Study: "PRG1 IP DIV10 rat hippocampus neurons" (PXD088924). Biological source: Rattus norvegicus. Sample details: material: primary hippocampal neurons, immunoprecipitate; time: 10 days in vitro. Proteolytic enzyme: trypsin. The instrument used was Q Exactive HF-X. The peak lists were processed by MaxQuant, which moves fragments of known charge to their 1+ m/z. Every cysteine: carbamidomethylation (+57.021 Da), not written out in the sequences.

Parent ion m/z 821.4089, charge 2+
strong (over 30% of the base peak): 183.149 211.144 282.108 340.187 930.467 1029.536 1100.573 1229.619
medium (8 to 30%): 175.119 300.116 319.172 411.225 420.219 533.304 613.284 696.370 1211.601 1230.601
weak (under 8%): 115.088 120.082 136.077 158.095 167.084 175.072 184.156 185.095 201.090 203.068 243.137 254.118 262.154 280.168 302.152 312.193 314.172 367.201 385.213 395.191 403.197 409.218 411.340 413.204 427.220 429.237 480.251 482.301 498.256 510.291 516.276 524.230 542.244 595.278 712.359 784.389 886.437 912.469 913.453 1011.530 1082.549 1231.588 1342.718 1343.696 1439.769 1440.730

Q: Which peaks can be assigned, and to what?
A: y1 175.119, y2 262.154, y3 319.172, y4 420.219, y5 533.304, y6 696.370, y8 930.467, y9 1029.536, y10 1100.573, y11 1229.619, y12 1342.718, y13 1439.769, b2 203.068, b3 300.116, b4 413.204, b5 542.244, b6 613.284, b7 712.359, y1-NH3 158.095, y3-NH3 302.152, y4-NH3 403.197, y5-NH3 516.276, y8-H2O 912.469, y8-NH3 913.453, y9-H2O 1011.530, y10-H2O 1082.549, y11-H2O 1211.601, b3-H2O 282.108, b4-H2O 395.191, b5-H2O 524.230, b6-H2O 595.278, a2 175.072, internal PI-CO 183.149, internal PI 211.144, internal IE 243.137, internal IEA 314.172, internal PIE 340.187, internal PIEA 411.225, internal SPIE 427.220, internal PIEAV 510.291, immonium F 120.082, immonium Y 136.077

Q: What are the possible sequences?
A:
1. DSPIEAVFSYLTGSR (confidence 99%)

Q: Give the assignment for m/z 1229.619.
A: Assignment for m/z 1229.619: y11, i.e. the last 11 residues (EAVFSYLTGSR), charge 1+.

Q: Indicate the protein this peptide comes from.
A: Nuclear pore complex protein Nup98-Nup96 (Nup98, P49793), residues 1327 to 1341.

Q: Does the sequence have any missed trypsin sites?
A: It has none.